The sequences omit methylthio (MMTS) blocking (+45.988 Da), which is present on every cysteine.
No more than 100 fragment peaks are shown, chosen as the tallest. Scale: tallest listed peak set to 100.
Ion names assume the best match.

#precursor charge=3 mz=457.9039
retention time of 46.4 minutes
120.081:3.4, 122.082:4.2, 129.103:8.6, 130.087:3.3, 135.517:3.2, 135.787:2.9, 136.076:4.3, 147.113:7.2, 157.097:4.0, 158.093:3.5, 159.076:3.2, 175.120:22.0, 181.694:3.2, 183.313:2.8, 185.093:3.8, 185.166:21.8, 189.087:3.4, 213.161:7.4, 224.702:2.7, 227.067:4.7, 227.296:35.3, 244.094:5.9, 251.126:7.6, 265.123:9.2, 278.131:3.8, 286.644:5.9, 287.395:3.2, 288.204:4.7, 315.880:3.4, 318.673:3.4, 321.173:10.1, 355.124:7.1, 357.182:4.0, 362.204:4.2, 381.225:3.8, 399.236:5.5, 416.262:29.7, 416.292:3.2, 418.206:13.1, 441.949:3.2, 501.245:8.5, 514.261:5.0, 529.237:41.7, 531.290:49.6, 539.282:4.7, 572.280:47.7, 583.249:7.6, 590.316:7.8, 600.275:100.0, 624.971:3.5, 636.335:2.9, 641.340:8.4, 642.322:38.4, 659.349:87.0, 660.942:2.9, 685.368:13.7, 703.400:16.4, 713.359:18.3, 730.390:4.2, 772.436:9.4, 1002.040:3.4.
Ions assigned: y1 (175.12), y2 (288.20), y3 (416.26), y4 (531.29), y5 (659.35), y6 (772.44), b4 (529.24), b4++ (265.12), b5 (600.28), b6 (713.36), b6++ (357.18), y1-NH3 (158.09), y3-NH3 (399.24), y4-NH3 (514.26), y5-H2O (641.34), y5-NH3 (642.32), y5-H2O++ (321.17), b5-NH3 (583.25), a4 (501.25), a5 (572.28), a6 (685.37), internal QD (244.09)
Likeliest peptide: DREQALQDQLR (very strong)
Calculated mass: 1370.6902 Da; Mass error: -0.3 ppm; Backbone bonds with an ion: 7 of 10; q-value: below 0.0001; Residues the ladder does not order: D1-Q4

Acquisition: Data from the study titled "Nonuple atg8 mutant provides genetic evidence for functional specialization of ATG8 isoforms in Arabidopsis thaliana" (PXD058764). Sampled organism(s): Arabidopsis thaliana. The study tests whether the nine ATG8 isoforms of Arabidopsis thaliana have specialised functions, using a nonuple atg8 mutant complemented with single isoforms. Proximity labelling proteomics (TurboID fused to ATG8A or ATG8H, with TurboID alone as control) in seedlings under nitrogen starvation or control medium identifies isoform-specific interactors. Experimental condition: strain: Col-0; material: seedlings, 7-day-old; extract: streptavidin pull-down of biotinylated proteins, on-bead trypsin digest. Protease for the digest: trypsin. Run on Orbitrap Exploris 480, fragmented with HCD.